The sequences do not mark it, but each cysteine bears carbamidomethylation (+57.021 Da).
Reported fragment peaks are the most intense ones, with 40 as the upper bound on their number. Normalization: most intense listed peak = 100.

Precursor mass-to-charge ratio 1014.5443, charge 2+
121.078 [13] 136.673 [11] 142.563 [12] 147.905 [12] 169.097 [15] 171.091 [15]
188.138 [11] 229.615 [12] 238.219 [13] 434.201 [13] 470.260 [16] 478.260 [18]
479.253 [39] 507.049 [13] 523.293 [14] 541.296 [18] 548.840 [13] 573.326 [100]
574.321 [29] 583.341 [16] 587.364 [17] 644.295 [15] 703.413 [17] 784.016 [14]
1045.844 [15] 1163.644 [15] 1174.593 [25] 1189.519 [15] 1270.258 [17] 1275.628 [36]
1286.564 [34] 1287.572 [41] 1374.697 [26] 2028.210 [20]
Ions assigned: 573.33 (y5); 1174.59 (y12); 1275.63 (y13); 1374.70 (y14); 169.10 (b2); 541.30 (b6); 523.29 (b6-H2O); 470.26 (PSSVV internal); 583.34 (PSSVVL internal)
Candidate: APSSVVLVTADSSGAIPEISK - 90%
PTMs: none
Calculated mass: 2027.0787 Da
Error: -2.3 ppm
Matched intensity: 37%
Cleavages seen: 6 of 20
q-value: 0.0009
From protein: phosphoenolpyruvate carboxykinase (ATP) (PHYPA_020502, A0A2K1J794)
Position in protein: 314-334
Species: Physcomitrium patens
Precursor neutral mass: 2027.074 Da

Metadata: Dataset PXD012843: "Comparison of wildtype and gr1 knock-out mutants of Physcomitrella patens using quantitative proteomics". In terms of species, the sample is from Physcomitrium patens. The sample: material: protonema; treatment: high light; time: 1 h; mixed genotypes: wild type background (plastid roGFP2 sensor line) and gr1 knockout. Digest: trypsin. Setup: Q Exactive, HCD.